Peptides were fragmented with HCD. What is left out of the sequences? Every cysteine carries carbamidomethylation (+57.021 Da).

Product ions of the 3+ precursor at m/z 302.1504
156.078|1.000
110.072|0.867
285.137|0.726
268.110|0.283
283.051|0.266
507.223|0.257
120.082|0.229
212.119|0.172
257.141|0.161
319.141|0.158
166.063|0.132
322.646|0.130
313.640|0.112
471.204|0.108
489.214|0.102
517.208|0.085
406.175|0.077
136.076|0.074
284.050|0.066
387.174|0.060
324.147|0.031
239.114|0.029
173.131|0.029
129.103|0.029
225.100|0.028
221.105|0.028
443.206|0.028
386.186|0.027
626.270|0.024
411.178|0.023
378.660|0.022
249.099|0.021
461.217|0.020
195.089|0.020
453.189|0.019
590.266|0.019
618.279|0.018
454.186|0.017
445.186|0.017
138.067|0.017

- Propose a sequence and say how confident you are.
  LFHTSYH [0.99]

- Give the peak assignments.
  110.072 -> imm(H) | 120.082 -> imm(F) | 136.076 -> imm(Y) | 138.067 -> y1-18 | 156.078 -> y1 | 221.105 -> int HT-18 | 239.114 -> int HT | 257.141 -> int FH-28 | 285.137 -> int FH | 313.640 -> y5-18^2 | 319.141 -> y2 | 322.646 -> y5^2 | 386.186 -> int FHT | 387.174 -> y6-18^2 | 406.175 -> y3 | 489.214 -> y4-18 | 507.223 -> y4 | 626.270 -> y5-18